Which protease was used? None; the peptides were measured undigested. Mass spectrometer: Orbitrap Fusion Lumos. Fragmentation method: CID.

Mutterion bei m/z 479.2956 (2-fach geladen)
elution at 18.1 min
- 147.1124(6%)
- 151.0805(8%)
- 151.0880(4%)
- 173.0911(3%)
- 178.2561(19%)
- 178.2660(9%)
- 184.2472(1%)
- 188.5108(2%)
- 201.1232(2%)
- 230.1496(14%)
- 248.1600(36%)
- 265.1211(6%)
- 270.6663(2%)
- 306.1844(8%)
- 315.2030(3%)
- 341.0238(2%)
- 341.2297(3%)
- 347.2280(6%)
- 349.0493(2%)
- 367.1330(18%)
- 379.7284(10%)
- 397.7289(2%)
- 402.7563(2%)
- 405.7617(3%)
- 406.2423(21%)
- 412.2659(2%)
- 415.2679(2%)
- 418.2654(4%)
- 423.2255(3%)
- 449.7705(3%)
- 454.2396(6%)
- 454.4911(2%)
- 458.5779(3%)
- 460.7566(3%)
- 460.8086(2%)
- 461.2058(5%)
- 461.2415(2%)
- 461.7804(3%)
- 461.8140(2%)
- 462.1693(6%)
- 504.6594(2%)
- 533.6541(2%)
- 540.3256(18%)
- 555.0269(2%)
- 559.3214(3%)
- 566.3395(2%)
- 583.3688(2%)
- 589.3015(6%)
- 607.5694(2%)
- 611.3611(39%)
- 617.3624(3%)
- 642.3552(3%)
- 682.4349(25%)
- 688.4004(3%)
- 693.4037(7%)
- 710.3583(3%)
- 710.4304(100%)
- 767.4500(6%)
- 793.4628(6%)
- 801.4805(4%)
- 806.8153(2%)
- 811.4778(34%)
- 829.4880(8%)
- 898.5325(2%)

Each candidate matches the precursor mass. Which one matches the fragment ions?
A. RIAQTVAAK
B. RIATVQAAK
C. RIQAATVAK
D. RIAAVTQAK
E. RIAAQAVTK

The answer is E. Looking at matched b and y ions, we get 7 for A, 7 for B, 8 for C, 8 for D and 16 for E.

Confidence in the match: 99%
Ions assigned:
147.1124  y1
248.1600  y2
347.2280  y3
418.2654  y4
617.3624  y6
688.4004  y7
801.4805  y8
341.2297  b3
412.2659  b4
540.3256  b5
270.6663  b5²⁺
611.3611  b6
306.1844  b6²⁺
710.4304  b7
811.4778  b8
406.2423  b8²⁺
230.1496  y2-H2O
201.1232  y4-NH3²⁺
693.4037  b7-NH3
793.4628  b8-H2O
397.7289  b8-NH3²⁺
583.3688  a6
682.4349  a7